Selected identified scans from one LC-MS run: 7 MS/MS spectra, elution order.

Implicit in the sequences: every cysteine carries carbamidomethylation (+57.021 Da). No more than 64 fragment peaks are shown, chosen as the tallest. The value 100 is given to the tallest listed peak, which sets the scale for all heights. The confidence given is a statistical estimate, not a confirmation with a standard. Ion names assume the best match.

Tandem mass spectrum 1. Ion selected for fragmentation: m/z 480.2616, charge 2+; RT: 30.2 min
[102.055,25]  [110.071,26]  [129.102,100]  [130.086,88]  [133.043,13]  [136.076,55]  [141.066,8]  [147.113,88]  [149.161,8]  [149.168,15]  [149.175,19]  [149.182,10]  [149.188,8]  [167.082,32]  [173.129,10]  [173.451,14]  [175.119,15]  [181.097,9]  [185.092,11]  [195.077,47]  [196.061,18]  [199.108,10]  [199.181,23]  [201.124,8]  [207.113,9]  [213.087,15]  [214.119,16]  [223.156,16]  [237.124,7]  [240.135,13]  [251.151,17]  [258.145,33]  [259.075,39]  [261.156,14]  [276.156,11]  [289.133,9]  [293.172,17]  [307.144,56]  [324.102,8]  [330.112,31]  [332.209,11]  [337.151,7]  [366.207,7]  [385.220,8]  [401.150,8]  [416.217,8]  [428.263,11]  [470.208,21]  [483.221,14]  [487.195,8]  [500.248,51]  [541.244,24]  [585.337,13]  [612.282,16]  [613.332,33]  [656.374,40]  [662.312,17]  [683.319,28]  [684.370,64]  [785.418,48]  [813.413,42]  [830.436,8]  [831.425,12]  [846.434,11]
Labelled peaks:
* 102.055 = Imm-E
* 129.102 = y1-H2O
* 130.086 = y1-NH3
* 147.113 = y1
* 201.124 = a2
* 258.145 = y2-H2O
* 276.156 = y2
* 366.207 = y6^2
* 385.220 = b3
* 483.221 = b4-NH3
* 500.248 = b4
* 585.337 = a5
* 613.332 = b5
* 656.374 = a6
* 684.370 = b6
* 785.418 = a7
* 813.413 = b7
* 846.434 = y7
Leading candidate: IDRDLAEK
ID confidence: confident
Competing matches: none
Elemental formula: C40H70N12O15 | Protein's organism: Fusobacterium nucleatum

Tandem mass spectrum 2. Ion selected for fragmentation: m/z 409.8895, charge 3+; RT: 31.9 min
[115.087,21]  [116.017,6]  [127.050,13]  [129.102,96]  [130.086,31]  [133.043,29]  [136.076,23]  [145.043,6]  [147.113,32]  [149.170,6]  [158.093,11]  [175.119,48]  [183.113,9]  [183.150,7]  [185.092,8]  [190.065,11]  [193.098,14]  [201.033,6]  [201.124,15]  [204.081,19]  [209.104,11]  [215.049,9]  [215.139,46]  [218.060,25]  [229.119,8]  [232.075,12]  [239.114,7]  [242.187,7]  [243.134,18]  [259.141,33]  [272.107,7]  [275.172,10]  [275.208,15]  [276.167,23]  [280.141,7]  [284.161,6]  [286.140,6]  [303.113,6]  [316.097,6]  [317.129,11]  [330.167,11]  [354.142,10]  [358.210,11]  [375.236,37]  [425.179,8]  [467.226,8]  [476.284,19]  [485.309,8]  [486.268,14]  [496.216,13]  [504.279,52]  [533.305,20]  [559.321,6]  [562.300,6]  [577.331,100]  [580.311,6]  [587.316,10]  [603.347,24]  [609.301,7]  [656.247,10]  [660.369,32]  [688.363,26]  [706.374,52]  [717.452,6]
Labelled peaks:
* 129.102 = y1-H2O
* 130.086 = y1-NH3
* 133.043 = Imm-C(cam)
* 147.113 = y1
* 204.081 = a2
* 232.075 = b2
* 275.208 = y2
* 303.113 = b3
* 717.452 = y6
Leading candidate: ACAAHTDILKK
ID confidence: fairly confident
Competing matches: none
Elemental formula: C52H90N16O16S | Protein's organism: Fusobacterium nucleatum
Probable second peptide in the scan: CGVEVTR (2+, m/z 410.70): y1 175.119, b2 218.060, y2 276.167, b3 317.129, y3 375.236, y4 504.279, y5 603.347, y6 660.369

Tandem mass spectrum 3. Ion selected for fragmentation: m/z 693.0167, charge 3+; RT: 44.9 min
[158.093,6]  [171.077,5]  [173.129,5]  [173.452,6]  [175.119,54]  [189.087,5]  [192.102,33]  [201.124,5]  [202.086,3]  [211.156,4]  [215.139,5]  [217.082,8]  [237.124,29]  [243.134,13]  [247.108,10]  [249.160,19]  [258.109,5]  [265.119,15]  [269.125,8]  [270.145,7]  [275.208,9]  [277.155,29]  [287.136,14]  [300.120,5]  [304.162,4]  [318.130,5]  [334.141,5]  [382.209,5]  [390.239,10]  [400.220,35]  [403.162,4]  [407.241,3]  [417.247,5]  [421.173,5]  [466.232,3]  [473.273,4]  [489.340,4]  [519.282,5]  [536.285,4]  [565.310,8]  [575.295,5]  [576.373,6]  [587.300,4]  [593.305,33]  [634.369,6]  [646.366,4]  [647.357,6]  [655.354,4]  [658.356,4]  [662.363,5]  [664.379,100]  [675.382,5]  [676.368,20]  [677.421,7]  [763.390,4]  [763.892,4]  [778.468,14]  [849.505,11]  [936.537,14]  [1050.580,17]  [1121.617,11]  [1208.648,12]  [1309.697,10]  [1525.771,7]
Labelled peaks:
* 237.124 = a2
* 247.108 = b2-H2O
* 265.119 = b2
* 275.208 = y2
* 300.120 = internal SET-H2O
* 318.130 = internal SET
* 334.141 = b3-H2O
* 421.173 = b4-H2O
* 489.340 = y4
* 576.373 = y5
* 655.354 = y13^2
* 677.421 = y6
* 763.390 = y15^2
* 763.892 = y15^2 isotope
* 778.468 = y7
* 849.505 = y8
* 936.537 = y9
* 1050.580 = y10
* 1121.617 = y11
* 1208.648 = y12
* 1309.697 = y13
* 1525.771 = y15
Leading candidate: YTSSISETSANSATTSTIKK
ID confidence: confident
Competing matches: none
Elemental formula: C86H145N23O36 | Protein's organism: Fusobacterium nucleatum

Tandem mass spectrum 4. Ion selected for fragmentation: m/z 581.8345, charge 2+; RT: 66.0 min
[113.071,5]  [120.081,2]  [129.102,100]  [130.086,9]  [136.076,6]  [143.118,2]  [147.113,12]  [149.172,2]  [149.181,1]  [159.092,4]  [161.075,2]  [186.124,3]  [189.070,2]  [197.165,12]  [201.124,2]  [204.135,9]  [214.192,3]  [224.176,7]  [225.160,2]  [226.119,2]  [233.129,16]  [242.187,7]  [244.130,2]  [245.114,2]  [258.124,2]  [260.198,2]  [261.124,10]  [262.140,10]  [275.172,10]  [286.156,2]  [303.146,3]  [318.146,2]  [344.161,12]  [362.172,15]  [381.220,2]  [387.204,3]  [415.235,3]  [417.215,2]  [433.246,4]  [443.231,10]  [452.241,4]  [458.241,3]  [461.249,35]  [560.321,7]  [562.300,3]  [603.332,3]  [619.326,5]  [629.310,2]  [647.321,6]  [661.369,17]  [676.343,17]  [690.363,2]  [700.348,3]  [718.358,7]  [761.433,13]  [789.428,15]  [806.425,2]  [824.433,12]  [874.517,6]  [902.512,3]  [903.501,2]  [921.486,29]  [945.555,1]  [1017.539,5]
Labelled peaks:
* 129.102 = y1-H2O
* 130.086 = y1-NH3
* 136.076 = Imm-Y
* 147.113 = y1
* 159.092 = Imm-W
* 186.124 = y2-H2O
* 204.135 = y2
* 214.192 = a2
* 224.176 = b2-H2O
* 225.160 = b2-NH3
* 242.187 = b2
* 275.172 = y3
* 344.161 = internal PYT-H2O
* 362.172 = internal PYT
* 387.204 = internal TVW
* 452.241 = y8-H2O^2
* 458.241 = internal TVWA
* 461.249 = y4
* 560.321 = y5
* 647.321 = internal PYTVW
* 661.369 = y6
* 718.358 = internal PYTVWA
* 806.425 = y7-H2O
* 824.433 = y7
* 921.486 = y8
* 1017.539 = y9-NH3
Leading candidate: KIPYTVWAGK
ID confidence: confident
Competing matches: none
Elemental formula: C57H87N13O13 | Protein's organism: Fusobacterium nucleatum
Probable second peptide in the scan: YRIENLIDK (2+, m/z 582.33): y2 262.140, b4 562.300, b5 676.343, b6 789.428, b7 902.512

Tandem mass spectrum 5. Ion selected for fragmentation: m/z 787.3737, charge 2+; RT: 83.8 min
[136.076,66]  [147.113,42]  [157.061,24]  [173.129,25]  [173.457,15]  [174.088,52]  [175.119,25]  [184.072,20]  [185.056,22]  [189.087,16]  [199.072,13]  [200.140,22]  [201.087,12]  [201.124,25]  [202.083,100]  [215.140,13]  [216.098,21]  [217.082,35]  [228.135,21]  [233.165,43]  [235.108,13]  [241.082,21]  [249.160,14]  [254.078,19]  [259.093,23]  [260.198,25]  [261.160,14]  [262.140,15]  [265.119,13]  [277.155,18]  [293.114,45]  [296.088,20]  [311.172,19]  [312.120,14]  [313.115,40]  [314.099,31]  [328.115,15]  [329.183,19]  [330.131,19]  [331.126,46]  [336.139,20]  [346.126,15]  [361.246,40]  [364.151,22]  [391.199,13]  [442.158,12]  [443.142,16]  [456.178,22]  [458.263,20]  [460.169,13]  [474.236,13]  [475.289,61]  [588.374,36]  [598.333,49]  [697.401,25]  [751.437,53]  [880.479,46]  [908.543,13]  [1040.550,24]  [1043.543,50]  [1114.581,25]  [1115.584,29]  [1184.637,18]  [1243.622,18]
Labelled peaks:
* 136.076 = Imm-Y
* 147.113 = y1
* 174.088 = a2
* 184.072 = b2-H2O
* 185.056 = b2-NH3
* 189.087 = internal SE-CO
* 199.072 = internal SE-H2O
* 200.140 = internal LN-CO
* 201.087 = internal EA
* 202.083 = b2
* 215.140 = internal TL
* 216.098 = internal NT
* 217.082 = internal SE
* 228.135 = internal LN
* 235.108 = internal AY
* 241.082 = internal EE-H2O
* 249.160 = internal YL-CO
* 259.093 = internal EE
* 260.198 = y2
* 265.119 = internal YE-CO
* 277.155 = internal YL
* 293.114 = internal YE
* 311.172 = internal LNT-H2O
* 312.120 = internal EEA-H2O
* 313.115 = b3-H2O
* 314.099 = b3-NH3
* 328.115 = internal SEE-H2O
* 329.183 = internal LNT
* 330.131 = internal EEA
* 331.126 = b3
* 346.126 = internal SEE
* 361.246 = y3
* 364.151 = internal EAY
* 391.199 = internal YLN
* 442.158 = b4-H2O
* 443.142 = b4-NH3
* 456.178 = internal YEY
* 458.263 = y4-NH3
* 460.169 = b4
* 475.289 = y4
* 588.374 = y5
* 751.437 = y6
* 880.479 = y7
* 1043.543 = y8
* 1114.581 = y9
* 1115.584 = y9 isotope
* 1243.622 = y10
Leading candidate: NSEEAYEYLNTLK
ID confidence: confident
Competing matches: none
Elemental formula: C69H104N16O26 | Protein's organism: Fusobacterium nucleatum

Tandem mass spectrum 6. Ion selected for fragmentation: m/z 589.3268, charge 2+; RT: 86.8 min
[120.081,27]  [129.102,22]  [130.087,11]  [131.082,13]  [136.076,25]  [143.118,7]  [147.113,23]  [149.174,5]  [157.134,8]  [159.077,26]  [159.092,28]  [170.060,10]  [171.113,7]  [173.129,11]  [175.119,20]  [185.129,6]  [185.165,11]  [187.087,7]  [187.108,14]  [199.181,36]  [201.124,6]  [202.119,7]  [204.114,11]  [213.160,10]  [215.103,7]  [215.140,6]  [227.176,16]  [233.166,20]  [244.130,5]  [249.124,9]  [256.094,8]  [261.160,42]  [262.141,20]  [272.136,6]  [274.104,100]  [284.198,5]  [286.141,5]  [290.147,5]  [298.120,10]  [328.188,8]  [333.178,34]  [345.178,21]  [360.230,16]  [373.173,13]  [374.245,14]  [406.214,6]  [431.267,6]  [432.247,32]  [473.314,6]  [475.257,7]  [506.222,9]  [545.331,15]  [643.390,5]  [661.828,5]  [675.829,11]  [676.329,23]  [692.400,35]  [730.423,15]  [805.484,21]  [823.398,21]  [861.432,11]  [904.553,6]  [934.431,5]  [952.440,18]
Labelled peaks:
* 120.081 = Imm-F
* 129.102 = y1-H2O
* 130.087 = y1-NH3
* 131.082 = a2
* 147.113 = y1
* 159.077 = b2
* 244.130 = y2-H2O
* 256.094 = b3-H2O
* 262.141 = y2
* 274.104 = b3
* 284.198 = internal IVA
* 286.141 = internal VAD
* 328.188 = internal DVI
* 333.178 = y3
* 345.178 = a4
* 360.230 = internal VIF
* 373.173 = b4
* 374.245 = internal IFI
* 431.267 = internal FIVA
* 432.247 = y4
* 473.314 = internal VIFI
* 475.257 = internal DVIF
* 545.331 = y5
* 692.400 = y6
* 805.484 = y7
* 904.553 = y8
Leading candidate: TGDVIFIVADK
ID confidence: confident
Competing matches: none
Elemental formula: C54H88N12O17 | Protein's organism: Fusobacterium nucleatum

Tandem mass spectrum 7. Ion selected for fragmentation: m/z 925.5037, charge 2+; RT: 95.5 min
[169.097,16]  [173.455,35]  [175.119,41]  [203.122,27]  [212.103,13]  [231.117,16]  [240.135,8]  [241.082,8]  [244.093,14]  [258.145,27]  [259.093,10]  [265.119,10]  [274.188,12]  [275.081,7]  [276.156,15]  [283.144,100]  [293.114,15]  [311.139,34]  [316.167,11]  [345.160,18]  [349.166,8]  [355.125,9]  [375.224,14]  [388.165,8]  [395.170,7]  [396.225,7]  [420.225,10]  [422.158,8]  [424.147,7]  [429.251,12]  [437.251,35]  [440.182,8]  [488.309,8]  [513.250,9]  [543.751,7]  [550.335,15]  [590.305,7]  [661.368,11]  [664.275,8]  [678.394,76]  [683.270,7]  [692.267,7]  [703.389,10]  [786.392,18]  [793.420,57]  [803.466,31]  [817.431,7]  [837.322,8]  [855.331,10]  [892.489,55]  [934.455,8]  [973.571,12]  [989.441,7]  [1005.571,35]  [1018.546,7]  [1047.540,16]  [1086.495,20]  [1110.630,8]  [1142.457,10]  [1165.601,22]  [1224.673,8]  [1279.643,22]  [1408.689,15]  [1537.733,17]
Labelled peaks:
* 203.122 = a2
* 231.117 = b2
* 258.145 = y2-H2O
* 276.156 = y2
* 345.160 = b3
* 375.224 = y3
* 488.309 = y4
* 513.250 = b5
* 803.466 = y7
* 934.455 = b9
* 973.571 = y9
* 1047.540 = b10
* 1110.630 = y10
* 1224.673 = y11
Leading candidate: MVNPAINHGLPAFLVEK
ID confidence: confident
Competing matches: none
Elemental formula: C85H136N22O22S | Protein's organism: Fusobacterium nucleatum
Probable second peptide in the scan: FYEENCLVDQIYVR (2+, m/z 924.44): y1 175.119, y2 274.188, b2 311.139, y3 437.251, b3 440.182, y4 550.335, y5 678.394, b5 683.270, y6 793.420, y7 892.489, y8 1005.571, y9 1165.601, y10 1279.643, y11 1408.689, y12 1537.733

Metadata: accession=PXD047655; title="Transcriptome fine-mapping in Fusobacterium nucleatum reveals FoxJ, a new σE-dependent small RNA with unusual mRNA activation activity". Sample origin: Fusobacterium nucleatum subsp. nucleatum ATCC 23726. Recorded for this sample: strain: ATCC 23726; material: cells; genome: NZ_CP028109.1. The sample was digested using trypsin. Tandem mass spectra were obtained on Orbitrap Fusion by means of HCD fragmentation.